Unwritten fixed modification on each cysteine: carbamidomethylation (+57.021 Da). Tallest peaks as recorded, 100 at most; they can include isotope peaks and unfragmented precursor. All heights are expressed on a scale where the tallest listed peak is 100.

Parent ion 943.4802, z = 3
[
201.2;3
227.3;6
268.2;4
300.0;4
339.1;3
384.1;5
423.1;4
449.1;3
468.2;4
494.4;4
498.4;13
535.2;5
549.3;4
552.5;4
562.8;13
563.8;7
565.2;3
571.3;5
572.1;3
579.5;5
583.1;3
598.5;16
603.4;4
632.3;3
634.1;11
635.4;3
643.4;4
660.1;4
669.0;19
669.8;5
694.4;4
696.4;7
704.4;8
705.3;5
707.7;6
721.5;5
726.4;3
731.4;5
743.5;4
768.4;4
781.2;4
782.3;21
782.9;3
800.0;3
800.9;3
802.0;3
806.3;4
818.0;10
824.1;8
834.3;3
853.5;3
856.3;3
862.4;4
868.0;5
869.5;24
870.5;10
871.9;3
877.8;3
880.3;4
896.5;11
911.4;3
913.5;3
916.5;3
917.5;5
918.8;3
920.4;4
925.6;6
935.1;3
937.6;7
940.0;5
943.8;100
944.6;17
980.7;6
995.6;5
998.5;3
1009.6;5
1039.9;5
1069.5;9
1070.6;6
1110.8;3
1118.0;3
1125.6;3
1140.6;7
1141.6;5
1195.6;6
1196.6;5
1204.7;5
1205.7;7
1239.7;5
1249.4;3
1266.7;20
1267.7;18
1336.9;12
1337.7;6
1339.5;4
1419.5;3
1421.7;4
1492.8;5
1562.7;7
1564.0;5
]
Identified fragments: b8^2+ at 449.1, b9^2+ at 498.4, b10^2+ at 562.8, b11^2+ at 598.5, b12^2+ at 634.1, y6 at 643.4, y13^2+ at 669.0, b6 at 696.4, y15^2+ at 782.3, y8 at 869.5, y8 M+1 at 870.5, b8 at 896.5, b18^2+ at 916.5, y18^2+ at 917.5, precursor-H2O^3+ at 937.6, b19^2+ at 980.7, b9 at 995.6, y9 at 998.5, y10 at 1069.5, y10 M+1 at 1070.6, y11 at 1140.6, y11 M+1 at 1141.6, b11 at 1195.6, b11 M+1 at 1196.6, y12 at 1239.7, b12 at 1266.7, b12 M+1 at 1267.7, y26^2+ at 1336.9, b14 at 1492.8
First choice: RIAEPEAEVEAAPEPVAAEPEPAAEKK
Assignment confidence: 99%
Mods: none
Chemical formula: C123H198N32O44
Precursor error: -1.8 ppm
Bonds covered: 14 of 26
Species: Methylorubrum extorquens
Neutral mass: 2827.419 Da
Order taken from the database: I2-E6, A7-E8, P13-E14, P20-E21, P22-K27

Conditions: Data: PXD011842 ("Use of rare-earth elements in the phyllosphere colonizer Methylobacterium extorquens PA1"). Sample from Methylorubrum extorquens PA1. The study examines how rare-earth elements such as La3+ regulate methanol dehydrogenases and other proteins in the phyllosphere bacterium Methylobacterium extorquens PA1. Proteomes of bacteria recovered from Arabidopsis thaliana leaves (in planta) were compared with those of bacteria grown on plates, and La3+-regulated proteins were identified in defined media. Digestion: trypsin. The instrument was Orbitrap Fusion, and the fragmentation method was HCD. Fragment m/z values are accurate only to about 0.5.